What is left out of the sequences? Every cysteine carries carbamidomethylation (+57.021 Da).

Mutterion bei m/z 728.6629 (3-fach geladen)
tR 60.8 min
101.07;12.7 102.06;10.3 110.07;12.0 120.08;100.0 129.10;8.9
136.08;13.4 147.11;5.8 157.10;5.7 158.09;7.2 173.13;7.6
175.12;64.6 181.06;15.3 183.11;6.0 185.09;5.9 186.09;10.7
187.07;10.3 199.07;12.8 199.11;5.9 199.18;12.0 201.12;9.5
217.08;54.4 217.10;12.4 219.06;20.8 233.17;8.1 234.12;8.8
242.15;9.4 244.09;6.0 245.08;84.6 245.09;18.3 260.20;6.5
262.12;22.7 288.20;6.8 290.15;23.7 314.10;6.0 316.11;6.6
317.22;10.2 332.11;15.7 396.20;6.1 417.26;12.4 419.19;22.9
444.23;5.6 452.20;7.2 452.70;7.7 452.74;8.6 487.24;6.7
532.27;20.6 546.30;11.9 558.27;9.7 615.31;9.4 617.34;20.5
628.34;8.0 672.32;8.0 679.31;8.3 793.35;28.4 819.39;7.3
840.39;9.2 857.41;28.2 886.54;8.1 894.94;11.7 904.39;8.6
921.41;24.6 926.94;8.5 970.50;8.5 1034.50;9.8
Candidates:
1) DESPM(+15.99)K(+114.04)ANFLQNM(+15.99)IEDR [0.99]
Molecular formula: C89H142N26O34S2 | Mass error: +2.1 ppm | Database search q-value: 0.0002 | Protein match: Protein transport protein Sec24A (SEC24A, O95486) | Position in protein: 1057-1073 | Measured neutral mass: 2182.967 Da | Order not fixed by the main ion series: D1-E2, P4-F9
Peak assignments: [(175.12, "y1 +R"), (290.15, "y2 +D"), (419.19, "y3 +E"), (532.27, "y4 +I"), (679.31, "y5 +M(+15.99)"), (793.35, "y6 +N"), (921.41, "y7 +Q"), (1034.50, "y8 +L"), (926.94, "y14++"), (245.08, "b2 +DE"), (332.11, "b3 +S"), (158.09, "y1-NH3"), (615.31, "y5-CH4SO"), (857.41, "y7-CH4SO"), (904.39, "y7-NH3"), (452.20, "y7-H2O++"), (970.50, "y8-CH4SO"), (894.94, "y14-CH4SO++"), (314.10, "b3-H2O"), (217.08, "a2"), (157.10, "SP-CO internal"), (185.09, "SP internal"), (186.09, "AN internal"), (234.12, "NF-CO internal"), (242.15, "LQ internal"), (245.09, "PM(+15.99) internal"), (262.12, "NF internal"), (487.24, "PM(+15.99)K(+114.04) internal"), (558.27, "PM(+15.99)K(+114.04)A internal"), (672.32, "PM(+15.99)K(+114.04)AN internal"), (819.39, "PM(+15.99)K(+114.04)ANF internal"), (101.07, "imm Q"), (102.06, "imm E"), (120.08, "imm F"), (452.70, "y7-H2O++ isotope")]

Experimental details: This sample is of Homo sapiens origin. Experimental condition: strain: U2OS; material: cells; treatment: MG132 (proteasome inhibitor); dose: 10 µM; time: 4 h; medium: DMEM with 10% fetal bovine serum; extract: diGly (K-ε-GG) antibody enrichment; fraction: pool P1. Proteolysis: trypsin. Spectra were acquired by HCD fragmentation; the instrument was Q Exactive.